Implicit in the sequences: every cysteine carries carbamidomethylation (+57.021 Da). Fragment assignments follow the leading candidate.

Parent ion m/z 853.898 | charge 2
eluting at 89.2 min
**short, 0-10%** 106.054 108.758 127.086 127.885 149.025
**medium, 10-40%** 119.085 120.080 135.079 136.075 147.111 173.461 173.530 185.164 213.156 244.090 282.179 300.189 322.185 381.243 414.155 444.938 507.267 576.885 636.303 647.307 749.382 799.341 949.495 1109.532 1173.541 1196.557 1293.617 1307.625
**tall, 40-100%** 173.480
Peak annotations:
- y2, 322.185
- y4, 507.267
- y5, 636.303
- y6, 749.382
- y8, 949.495
- y9, 1109.532
- y10, 1196.557
- y11, 1293.617
- y11^2+, 647.307
- b5, 414.155
- imm(F), 120.080
Call: (pyro)-QSSAGPSCSLLENAFR - 0.99
Modifications: cyclisation to pyroglutamate on the N-terminus | Formula: C71H111N21O26S | Calculated monoisotopic mass: 1705.7730 Da | Intensity explained: 33% | Bonds covered: 8 of 15

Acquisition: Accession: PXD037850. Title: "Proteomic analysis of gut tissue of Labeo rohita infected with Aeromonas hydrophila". The sample material stems from Labeo rohita. Conditions of this sample: material: intestine tissue; treatment: vehicle (PBS injection); time: 48 hours post infection. Protease used: trypsin. Acquired on Orbitrap Fusion with HCD.